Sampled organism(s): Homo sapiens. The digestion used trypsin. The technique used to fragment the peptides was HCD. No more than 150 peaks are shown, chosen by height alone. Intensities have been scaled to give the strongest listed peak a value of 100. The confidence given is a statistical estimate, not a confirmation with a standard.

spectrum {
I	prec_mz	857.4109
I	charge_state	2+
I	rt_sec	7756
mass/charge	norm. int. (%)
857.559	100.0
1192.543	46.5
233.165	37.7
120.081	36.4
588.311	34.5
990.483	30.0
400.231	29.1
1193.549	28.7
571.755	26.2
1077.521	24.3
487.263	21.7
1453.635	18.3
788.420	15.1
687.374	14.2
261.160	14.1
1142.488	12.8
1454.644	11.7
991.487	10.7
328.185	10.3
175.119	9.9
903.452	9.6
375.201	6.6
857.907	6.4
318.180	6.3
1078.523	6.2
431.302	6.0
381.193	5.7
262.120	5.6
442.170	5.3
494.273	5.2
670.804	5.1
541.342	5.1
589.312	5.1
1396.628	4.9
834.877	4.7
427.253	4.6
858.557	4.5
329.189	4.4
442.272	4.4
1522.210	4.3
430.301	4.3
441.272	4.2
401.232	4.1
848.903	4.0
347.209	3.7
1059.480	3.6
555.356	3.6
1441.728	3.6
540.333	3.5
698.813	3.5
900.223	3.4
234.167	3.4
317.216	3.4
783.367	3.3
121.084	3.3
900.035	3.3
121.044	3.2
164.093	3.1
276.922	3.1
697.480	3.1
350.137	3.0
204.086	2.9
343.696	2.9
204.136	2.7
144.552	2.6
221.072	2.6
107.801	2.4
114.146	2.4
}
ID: LFGGFN(deam)SSDTVTSPQR, probability 99%
Share of listed intensity explained: 62%
Protein: Proto-oncogene tyrosine-protein kinase Src (SRC, P12931)
Taxon: Homo sapiens
Precursor neutral mass: 1712.807 Da
Fragment assignments: 120.081 is Imm-F, 121.084 is Imm-F isotope, 175.119 is y_1, 233.165 is a_2, 234.167 is a_2 isotope, 261.160 is b_2, 262.120 is internal FGG, 318.180 is b_3, 347.209 is a_4, 350.137 is internal FN(deam)S, 375.201 is b_4, 400.231 is y_3, 401.232 is y_3 isotope, 487.263 is y_4, 588.311 is y_5, 589.312 is y_5 isotope, 687.374 is y_6, 698.813 is y_13(2+), 788.420 is y_7, 848.903 is p-NH3(2+), 903.452 is y_8, 990.483 is y_9, 991.487 is y_9 isotope, 1077.521 is y_10, 1078.523 is y_10 isotope, 1192.543 is y_11, 1193.549 is y_11 isotope, 1396.628 is y_13, 1453.635 is y_14, 1454.644 is y_14 isotope